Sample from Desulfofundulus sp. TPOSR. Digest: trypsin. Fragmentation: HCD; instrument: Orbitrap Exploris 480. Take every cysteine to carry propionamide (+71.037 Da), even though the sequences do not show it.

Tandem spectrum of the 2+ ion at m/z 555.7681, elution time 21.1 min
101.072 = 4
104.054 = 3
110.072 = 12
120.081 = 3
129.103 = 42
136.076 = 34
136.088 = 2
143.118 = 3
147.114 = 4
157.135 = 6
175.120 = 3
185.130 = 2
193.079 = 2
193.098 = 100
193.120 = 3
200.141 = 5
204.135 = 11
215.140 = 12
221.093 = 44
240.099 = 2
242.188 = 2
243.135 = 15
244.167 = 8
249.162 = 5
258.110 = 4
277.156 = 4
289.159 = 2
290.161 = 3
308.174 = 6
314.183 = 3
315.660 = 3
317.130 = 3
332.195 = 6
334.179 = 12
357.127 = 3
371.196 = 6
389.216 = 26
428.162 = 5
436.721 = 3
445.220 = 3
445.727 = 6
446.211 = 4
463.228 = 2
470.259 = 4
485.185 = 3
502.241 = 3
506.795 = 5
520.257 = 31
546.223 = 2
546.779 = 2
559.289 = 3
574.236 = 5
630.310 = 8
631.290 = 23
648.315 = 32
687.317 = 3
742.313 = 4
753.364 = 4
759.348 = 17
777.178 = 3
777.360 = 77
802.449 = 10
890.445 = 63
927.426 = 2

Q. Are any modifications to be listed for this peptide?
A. Negative.

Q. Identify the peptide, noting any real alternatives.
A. GYLEQMGGAKG
Confidence in the match: very strong, 99%

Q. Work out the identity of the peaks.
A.
204.135 y2
332.195 y4
389.216 y5
520.257 y6
648.315 y7
777.360 y8
890.445 y9
445.727 y9^2
221.093 b2
334.179 b3
314.183 y4-H2O
631.290 y7-NH3
759.348 y8-H2O
436.721 y9-H2O^2
193.098 a2
200.141 int. AK
215.140 int. LE-CO
240.099 int. EQ-H2O
243.135 int. LE
249.162 int. YL-CO
258.110 int. EQ
277.156 int. YL
317.130 int. QMG
371.196 int. LEQ
101.072 imm. Q
104.054 imm. M
136.076 imm. Y

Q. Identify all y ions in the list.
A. y2, y4, y5, y6, y7, y8 and y9.

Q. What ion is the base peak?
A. That peak, m/z 193.098, is a2: the first 2 residues (GY), charge 1+, minus CO.

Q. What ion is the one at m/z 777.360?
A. The annotation at m/z 777.360 is y8, which stands for the last 8 residues (EQMGGAKG), charge 1+.